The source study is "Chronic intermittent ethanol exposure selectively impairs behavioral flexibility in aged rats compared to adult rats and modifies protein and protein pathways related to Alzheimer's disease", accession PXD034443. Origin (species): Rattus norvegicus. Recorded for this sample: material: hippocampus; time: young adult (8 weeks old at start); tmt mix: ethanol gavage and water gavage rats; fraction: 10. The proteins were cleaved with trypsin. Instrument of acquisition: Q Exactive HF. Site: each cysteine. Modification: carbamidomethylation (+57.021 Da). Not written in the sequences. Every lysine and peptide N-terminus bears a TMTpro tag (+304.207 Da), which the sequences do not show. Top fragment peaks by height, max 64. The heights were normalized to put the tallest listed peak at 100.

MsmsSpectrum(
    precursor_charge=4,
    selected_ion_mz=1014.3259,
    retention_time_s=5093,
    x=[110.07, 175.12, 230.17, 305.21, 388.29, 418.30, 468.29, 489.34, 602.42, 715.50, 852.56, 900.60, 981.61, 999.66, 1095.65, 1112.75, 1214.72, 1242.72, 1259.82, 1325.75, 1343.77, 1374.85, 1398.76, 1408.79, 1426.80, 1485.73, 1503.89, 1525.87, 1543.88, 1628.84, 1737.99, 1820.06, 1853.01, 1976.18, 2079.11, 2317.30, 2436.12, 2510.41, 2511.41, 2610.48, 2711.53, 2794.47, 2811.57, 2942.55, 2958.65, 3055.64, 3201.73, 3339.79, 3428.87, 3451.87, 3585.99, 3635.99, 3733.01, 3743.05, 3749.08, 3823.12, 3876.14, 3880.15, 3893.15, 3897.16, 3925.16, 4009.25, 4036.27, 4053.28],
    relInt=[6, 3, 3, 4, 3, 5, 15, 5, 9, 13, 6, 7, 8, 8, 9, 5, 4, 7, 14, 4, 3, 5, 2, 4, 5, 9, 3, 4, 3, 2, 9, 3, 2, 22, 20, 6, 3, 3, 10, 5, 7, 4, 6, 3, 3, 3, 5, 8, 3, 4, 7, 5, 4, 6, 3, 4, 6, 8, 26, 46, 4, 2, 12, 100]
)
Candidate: IAILHENFTTVKPEDAYEDFIVKPPVR [high, 99%]
Modifications: only the fixed ones
Chemical formula: C170[13C]21H300N38[15N]6O51
Observed mass: 4053.274 Da
Explained peaks:
1976.18	b12
2079.11	y15
468.29	y4
1259.82	y8
715.50	b4
2511.41	y16
1737.99	y12
1095.65	b7
602.42	b3
3339.79	y23
3880.15	b26
999.66	y6
981.61	b6
2711.53	y18
1242.72	b8
900.60	y5
852.56	b5
110.07	Imm-H
2317.30	b15
418.30	b1
1426.80	b10-H2O
489.34	b2
2610.48	y17
1374.85	y9
1112.75	y7
1214.72	a8
305.21	whole tag
1525.87	b11-H2O
1325.75	b9-H2O
1503.89	y10
1543.88	b11
2942.55	b20
1343.77	b9
3055.64	b21
175.12	y1
1853.01	y13